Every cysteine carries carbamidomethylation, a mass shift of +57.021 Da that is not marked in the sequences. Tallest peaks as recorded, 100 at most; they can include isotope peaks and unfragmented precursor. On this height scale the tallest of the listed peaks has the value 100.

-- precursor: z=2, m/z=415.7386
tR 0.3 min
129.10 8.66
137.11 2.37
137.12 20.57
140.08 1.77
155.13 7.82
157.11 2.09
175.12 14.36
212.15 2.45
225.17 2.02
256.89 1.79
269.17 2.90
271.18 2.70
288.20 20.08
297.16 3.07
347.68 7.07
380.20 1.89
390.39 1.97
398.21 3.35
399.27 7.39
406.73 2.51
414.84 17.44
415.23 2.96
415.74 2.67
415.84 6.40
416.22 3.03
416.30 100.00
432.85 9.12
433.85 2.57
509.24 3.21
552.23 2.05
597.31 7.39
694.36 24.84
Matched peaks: y_1 +K[+8.0142] (155.13); y_2 +G (212.15); y_3 +G (269.17); y_4 +E (398.21); y_6 +AQ (597.31); y_7 +P (694.36); y_7++ (347.68); y_1-H2O (137.12); y_4-H2O (380.20); y_5-NH3 (509.24); precursor-H2O++ (406.73); precursor++ (415.74); internal-PAQ (297.16)
Rank 1: K[+8.0142]PAQEGGK[+8.0142]
Reliability: firm, 99%
Modified residues: a heavy SILAC label on K1 and a heavy SILAC label on K8 | Formula: C22[13C]12H59N7[15N]4O12 | Intensity explained: 30% | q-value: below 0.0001 | Protein match: Nucleolar transcription factor 1 (UBTF, P17480) | Location: 394-401 | Organism: Homo sapiens | Observed mass: 829.463 Da | Stretches of unproven order: A3-Q4

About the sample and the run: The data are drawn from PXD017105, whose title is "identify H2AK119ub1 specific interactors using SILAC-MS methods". The sample was taken from Homo sapiens. For digestion, trypsin was used. Instrument used: Q Exactive. Fragmentation used: HCD.